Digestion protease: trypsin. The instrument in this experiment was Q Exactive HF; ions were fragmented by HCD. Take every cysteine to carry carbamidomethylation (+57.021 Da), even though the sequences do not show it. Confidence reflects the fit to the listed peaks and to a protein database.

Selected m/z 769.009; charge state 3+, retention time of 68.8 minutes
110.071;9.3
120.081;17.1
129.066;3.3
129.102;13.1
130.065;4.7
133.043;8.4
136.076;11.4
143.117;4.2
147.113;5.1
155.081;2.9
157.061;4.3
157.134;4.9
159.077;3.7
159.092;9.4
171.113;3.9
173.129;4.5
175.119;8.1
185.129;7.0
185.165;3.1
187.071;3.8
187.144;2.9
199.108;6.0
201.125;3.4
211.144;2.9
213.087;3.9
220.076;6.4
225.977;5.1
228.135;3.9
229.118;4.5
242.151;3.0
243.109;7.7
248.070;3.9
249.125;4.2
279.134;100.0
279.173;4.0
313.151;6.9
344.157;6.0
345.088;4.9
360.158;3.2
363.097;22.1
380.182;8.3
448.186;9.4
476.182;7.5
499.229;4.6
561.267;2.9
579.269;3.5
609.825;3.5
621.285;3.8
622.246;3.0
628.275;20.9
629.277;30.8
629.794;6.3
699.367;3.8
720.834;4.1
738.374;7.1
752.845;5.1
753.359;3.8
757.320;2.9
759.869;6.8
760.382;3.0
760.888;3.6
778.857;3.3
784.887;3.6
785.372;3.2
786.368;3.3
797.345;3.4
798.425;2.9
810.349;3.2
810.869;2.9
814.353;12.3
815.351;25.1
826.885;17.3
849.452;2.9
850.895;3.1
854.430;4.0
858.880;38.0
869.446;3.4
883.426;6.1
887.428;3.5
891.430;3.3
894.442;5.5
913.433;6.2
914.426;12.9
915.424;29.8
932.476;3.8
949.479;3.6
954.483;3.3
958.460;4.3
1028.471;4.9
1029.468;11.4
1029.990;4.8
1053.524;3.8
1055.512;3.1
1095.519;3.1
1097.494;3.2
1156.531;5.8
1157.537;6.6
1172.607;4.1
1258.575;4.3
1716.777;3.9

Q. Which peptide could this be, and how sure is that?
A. CSDILPDFFDHCVYTM[+15.9949]LR
Confidence in the match: secure, 99%
Also possible: none in contention

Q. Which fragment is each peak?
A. {"immonium H": 110.071, "immonium F": 120.081, "a1": 133.043, "immonium Y": 136.076, "y1": 175.119, "a2": 220.076, "b2": 248.070, "b3-H2O": 345.088, "int. PDF": 360.158, "b3": 363.097, "a4": 448.186, "b4": 476.182, "y11²⁺": 752.845, "y6": 798.425, "y12²⁺": 810.349, "y13-CH4SO²⁺": 826.885, "y13²⁺": 858.880, "y14-CH4SO²⁺": 883.426, "y14²⁺": 915.424, "y7": 958.460, "y16²⁺": 1029.468, "y8": 1095.519, "y13": 1716.777}

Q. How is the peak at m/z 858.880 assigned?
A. The peak at m/z 858.880 belongs to y13²⁺, i.e. the last 13 residues (PDFFDHCVYTMLR), charge 2+.

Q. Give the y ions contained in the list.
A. y1, y6, y7, y8, y11, y12, y13, y14 and y16.

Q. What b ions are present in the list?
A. b2, b3 and b4.

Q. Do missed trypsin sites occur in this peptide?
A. There are none.